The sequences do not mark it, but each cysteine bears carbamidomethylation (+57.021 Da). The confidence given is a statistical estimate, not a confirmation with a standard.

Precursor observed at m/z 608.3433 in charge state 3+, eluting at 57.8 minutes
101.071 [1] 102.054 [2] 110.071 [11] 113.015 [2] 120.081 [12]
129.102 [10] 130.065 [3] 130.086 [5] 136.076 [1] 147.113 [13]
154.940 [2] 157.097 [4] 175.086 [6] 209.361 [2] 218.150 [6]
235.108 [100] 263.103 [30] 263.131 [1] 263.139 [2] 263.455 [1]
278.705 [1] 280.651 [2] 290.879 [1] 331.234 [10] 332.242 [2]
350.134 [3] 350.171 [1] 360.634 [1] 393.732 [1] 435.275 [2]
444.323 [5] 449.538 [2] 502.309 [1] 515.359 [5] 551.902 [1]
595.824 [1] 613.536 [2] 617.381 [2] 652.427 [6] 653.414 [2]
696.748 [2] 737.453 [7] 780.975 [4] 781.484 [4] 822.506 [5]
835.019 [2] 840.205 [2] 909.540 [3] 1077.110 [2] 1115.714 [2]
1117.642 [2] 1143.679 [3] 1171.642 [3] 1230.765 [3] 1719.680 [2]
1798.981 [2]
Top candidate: DFSPVLRDIQHAILAK
Confidence: 90%
Could also be: none found
Theoretical neutral mass: 1822.0101 Da; Error: -1.1 ppm; Share of listed intensity explained: 72%; Protein match: 17-beta-hydroxysteroid dehydrogenase type 2 (HSD17B2, P37059); Measured neutral mass: 1822.008 Da
Peak annotations: imm. Q = 101.071, imm. H = 110.071, imm. F = 120.081, y1-H2O = 129.102, y1-NH3 = 130.086, y1 = 147.113, y2 = 218.150, a2 = 235.108, b2 = 263.103, y3 = 331.234, b3 = 350.134, HAIL internal = 435.275, y4 = 444.323, y5 = 515.359, y13++ = 737.453, y14++ = 780.975

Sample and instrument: Material from Homo sapiens was analysed. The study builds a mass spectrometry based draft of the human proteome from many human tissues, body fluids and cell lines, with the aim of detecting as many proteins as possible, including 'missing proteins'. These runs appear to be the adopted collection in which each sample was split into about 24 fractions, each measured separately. Enzyme used for proteolysis: trypsin. Which fragmentation method? HCD.